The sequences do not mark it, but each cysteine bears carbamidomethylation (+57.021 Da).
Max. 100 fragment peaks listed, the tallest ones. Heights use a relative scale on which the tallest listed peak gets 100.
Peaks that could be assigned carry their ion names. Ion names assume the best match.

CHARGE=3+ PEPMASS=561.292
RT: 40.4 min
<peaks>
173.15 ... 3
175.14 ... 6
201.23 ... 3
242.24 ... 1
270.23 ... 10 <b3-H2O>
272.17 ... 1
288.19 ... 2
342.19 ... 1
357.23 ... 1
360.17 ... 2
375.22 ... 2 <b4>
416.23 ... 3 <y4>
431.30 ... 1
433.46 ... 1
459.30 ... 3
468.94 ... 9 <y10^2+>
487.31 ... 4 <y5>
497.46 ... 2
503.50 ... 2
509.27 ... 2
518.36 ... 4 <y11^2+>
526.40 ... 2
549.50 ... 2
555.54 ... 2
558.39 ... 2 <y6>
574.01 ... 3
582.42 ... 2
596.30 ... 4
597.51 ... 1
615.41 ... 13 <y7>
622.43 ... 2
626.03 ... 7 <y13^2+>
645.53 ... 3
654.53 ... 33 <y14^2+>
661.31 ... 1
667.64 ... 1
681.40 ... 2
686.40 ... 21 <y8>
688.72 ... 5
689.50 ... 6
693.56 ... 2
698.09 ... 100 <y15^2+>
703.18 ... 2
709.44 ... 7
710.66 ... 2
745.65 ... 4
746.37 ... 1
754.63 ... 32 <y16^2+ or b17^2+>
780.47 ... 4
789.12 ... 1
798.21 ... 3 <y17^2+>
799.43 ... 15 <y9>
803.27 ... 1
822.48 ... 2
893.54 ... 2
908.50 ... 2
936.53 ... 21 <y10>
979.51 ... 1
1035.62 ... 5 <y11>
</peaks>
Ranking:
1. SSLSGSQVHLAGAAGSPR	near certain, 99%
Share of listed intensity explained: 74% | Cleavages seen: 12 of 17 | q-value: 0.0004 | Protein match: Proline-rich transmembrane protein 2 isoform X1 (PRRT2, A0A6J0U1L7) | Location: 201-218 | Stretches of unproven order: S2-L3, S6-Q7, G15-R18

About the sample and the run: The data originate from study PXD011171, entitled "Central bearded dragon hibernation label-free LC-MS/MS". Sample origin: Pogona vitticeps. Digestion: trypsin. The mass spectrometer was Orbitrap Fusion Lumos. Expect fragment mass errors of up to 0.5 m/z.